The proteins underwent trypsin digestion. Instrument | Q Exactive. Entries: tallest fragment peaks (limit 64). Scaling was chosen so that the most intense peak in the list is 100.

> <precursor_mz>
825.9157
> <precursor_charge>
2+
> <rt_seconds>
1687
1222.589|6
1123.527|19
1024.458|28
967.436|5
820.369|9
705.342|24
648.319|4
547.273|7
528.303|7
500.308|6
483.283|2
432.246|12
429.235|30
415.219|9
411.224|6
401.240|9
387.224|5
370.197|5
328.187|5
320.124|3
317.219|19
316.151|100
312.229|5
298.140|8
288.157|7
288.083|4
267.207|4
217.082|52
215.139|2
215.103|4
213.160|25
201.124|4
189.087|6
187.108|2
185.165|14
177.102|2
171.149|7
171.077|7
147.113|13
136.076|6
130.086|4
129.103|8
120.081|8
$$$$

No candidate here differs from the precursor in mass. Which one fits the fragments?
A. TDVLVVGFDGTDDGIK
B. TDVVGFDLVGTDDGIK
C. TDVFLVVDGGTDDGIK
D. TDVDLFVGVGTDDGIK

Best fit: A
Per candidate, the matched b and y ions number 15 for A, 9 for B, 8 for C and 8 for D.

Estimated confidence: almost certain
Peak annotations: immonium F 120.081; y1-H2O 129.103; y1-NH3 130.086; y1 147.113; int. VL-CO 185.165; int. DV-CO 187.108; a2 189.087; int. VL 213.160; int. DV 215.103; b2 217.082; int. DDG 288.083; a3 288.157; b3-H2O 298.140; int. VLV 312.229; b3 316.151; y3 317.219; int. GFD 320.124; int. DVL 328.187; a4 401.240; b4-H2O 411.224; y4-NH3 415.219; b4 429.235; y4 432.246; a5 500.308; b5 528.303; y5 547.273; y6 648.319; y7 705.342; y8 820.369; y9 967.436; y10 1024.458; y11 1123.527; y12 1222.589